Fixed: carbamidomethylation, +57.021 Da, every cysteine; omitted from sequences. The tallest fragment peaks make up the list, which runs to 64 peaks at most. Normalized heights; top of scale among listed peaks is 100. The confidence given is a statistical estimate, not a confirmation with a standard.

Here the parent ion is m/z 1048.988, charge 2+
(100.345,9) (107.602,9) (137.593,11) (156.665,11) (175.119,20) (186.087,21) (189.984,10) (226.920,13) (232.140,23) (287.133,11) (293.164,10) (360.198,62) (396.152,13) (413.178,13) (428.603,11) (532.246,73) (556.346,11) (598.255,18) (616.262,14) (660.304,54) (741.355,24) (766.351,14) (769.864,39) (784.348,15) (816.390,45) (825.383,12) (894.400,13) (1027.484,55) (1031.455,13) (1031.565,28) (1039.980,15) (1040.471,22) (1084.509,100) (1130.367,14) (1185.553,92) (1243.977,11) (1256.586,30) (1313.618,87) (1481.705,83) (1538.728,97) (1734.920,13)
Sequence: GQTGSQGPAGATGPNGVQGDQGR
Estimated confidence: very strong, 99%
Molecular formula: C82H133N31O34 | Intensity explained: 85% | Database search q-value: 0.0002 | Source protein: Collagen alpha-1(I) chain-like (LOC116295430, A0A6P8HUN6) | Stretches of unproven order: G1-Q2, G4-Q6, P8-A9, P14-N15, G16-V17, G19-D20
Peak assignments: 175.119 [y1 +R], 232.140 [y2 +G], 360.198 [y3 +Q], 532.246 [y5 +GD], 660.304 [y6 +Q], 816.390 [y8 +GV], 1027.484 [y10 +PN], 1084.509 [y11 +G], 1185.553 [y12 +T], 1256.586 [y13 +A], 1313.618 [y14 +G], 1481.705 [y16 +PA], 741.355 [y16(2+)], 1538.728 [y17 +G], 769.864 [y17(2+)], 186.087 [b2 +GQ], 287.133 [b3 +T], 616.262 [b7], 784.348 [b9 +PA], 825.383 [y18-NH3(2+)], 413.178 [b5-H2O], 598.255 [b7-H2O], 766.351 [b9-H2O], 894.400 [b11-H2O], 1039.980 [p-H2O(2+)], 1040.471 [p-NH3(2+)]

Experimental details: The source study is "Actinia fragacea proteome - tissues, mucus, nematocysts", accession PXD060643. The material is from Actinia fragacea. Proteins were subjected to digestion with trypsin. Note that the instrument was Q Exactive HF.